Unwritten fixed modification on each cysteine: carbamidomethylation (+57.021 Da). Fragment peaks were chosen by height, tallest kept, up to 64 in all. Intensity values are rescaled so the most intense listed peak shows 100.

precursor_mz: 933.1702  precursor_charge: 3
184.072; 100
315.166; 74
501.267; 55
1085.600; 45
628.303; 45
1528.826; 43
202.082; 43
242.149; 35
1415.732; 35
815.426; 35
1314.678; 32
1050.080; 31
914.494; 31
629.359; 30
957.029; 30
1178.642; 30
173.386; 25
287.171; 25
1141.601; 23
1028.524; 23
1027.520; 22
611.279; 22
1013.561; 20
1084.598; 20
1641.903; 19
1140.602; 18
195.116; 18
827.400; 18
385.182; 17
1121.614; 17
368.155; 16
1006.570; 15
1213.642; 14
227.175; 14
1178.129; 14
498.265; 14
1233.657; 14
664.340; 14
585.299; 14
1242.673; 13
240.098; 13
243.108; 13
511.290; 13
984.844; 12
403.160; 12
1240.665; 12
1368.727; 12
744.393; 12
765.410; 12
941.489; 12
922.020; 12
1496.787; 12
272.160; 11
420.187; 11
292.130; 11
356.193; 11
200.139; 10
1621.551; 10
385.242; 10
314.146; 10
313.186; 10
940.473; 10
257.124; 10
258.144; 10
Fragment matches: b2-H2O (184.072), b3 (315.166), y4 (501.267), y21(2+) (1085.600), b6 (628.303), y14 (1528.826), b2 (202.082), int LQ (242.149), y13 (1415.732), y7 (815.426), y12 (1314.678), y20(2+) (1050.080), y8 (914.494), y5 (629.359), y18(2+) (957.029), a3 (287.171), b6-NH3 (611.279), y9 (1013.561), y10 (1084.598), y15 (1641.903), b23-NH3(2+) (1140.602), int QNAA (385.182), y19(2+) (1006.570), y11 (1213.642), int LI (227.175), y23(2+) (1178.129), y24-NH3(2+) (1233.657), int QN (243.108), y6 (744.393), int ASL (272.160), int LQN (356.193), int ASLI (385.242), int QNA (314.146), int ALQ (313.186), int NAA (257.124), y2-NH3 (258.144)
Potential peptides:
  [Carbamyl]-SALQNAASVASLILTTEAVVADKPEQK	fairly high, 90%
Molecular formula: C120H205N33O43
Theoretical neutral mass: 2796.4869 Da
Explained intensity: 70%
Backbone bonds with an ion: 19 of 26
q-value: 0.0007
Measured neutral mass: 2796.489 Da

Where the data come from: Sample conditions: organism: human gut microbiota; material: fecal microbes (stool). The peptides come from proteins digested with trypsin. Spectra from Orbitrap Fusion, fragmentation method HCD.